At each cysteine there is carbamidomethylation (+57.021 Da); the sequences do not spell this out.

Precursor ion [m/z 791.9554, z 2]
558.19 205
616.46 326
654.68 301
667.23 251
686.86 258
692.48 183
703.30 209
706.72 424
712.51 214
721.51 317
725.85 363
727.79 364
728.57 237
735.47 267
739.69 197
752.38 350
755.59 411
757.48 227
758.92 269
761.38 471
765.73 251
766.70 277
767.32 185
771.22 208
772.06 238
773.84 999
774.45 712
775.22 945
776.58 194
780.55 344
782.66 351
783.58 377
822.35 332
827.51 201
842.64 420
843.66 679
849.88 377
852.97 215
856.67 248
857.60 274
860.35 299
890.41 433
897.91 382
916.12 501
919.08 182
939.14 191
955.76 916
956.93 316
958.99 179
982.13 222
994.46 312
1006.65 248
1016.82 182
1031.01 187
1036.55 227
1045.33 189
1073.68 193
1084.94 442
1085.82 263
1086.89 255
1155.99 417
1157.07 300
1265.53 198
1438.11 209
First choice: LSNLAELDPLASLVK (confidence 90%)
Modifications: none; Formula: C71H123N17O23; Calculated mass: 1581.8978 Da; Precursor mass error: -1.0 ppm; Intensity explained: 18%; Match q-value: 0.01; Source protein: U2A'/phosphoprotein 32 family A C-terminal domain-containing protein (SELMODRAFT_6302, D8S7H9); Organism: Selaginella moellendorffii; Order not fixed by the main ion series: L1-L4, P9-K15
Annotation: 727.79 -> y7; 842.64 -> y8; 856.67 -> b8; 955.76 -> y9; 956.93 -> y9 iso1; 1084.94 -> y10; 1085.82 -> y10 iso1; 1155.99 -> y11; 1157.07 -> y11 iso1

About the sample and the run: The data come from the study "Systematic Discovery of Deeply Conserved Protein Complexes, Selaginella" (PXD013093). Organism(s): Selaginella moellendorffii. Recorded for this sample: run type: fraction series; material: green tissue; extract: native protein extract, size exclusion chromatography; fraction: SEC fraction 33. Proteins were cut into peptides with trypsin. Measured on Orbitrap Fusion Lumos. Low-resolution MS/MS; allow 0.5 m/z on fragment masses.